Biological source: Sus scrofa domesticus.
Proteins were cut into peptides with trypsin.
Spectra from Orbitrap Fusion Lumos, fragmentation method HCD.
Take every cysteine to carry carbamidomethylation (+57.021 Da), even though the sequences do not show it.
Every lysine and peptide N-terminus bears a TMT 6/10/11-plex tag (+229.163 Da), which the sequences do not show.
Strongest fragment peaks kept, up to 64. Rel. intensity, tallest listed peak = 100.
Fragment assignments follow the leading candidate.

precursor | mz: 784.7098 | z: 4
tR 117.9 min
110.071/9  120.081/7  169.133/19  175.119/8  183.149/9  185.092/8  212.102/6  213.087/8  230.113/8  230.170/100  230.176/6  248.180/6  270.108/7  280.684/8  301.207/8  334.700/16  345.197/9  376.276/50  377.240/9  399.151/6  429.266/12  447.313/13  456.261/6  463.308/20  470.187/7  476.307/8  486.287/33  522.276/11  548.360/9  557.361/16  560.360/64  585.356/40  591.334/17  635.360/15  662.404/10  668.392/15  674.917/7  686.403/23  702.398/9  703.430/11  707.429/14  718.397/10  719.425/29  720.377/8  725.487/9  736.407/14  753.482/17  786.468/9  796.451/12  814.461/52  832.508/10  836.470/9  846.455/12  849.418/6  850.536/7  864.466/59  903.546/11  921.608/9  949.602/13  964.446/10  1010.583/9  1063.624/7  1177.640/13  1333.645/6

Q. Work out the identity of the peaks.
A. 376.276 y1 | 463.308 y2 | 560.360 y3 | 280.684 y3^2+ | 707.429 y4 | 1177.640 y9 | 1063.624 y16^2+ | 301.207 b1 | 429.266 b2 | 486.287 b3 | 585.356 b4 | 686.403 b5 | 814.461 b6 | 1010.583 b8 | 668.392 b5-18 | 796.451 b6-18 | 557.361 a4 | 786.468 a6 | 753.482 int(PLANK) | 850.536 int(PLANKP) | 120.081 imm F | 230.170 tag ion

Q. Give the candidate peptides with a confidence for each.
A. AQGVTQPVPLANKPVPSQSAFPSK
Conf.: almost certain

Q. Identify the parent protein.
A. YLP motif-containing protein 1 (YLPM1, A0A4X1TB76), residues 938 to 961; the same sequence is also encoded elsewhere (other genes: 2).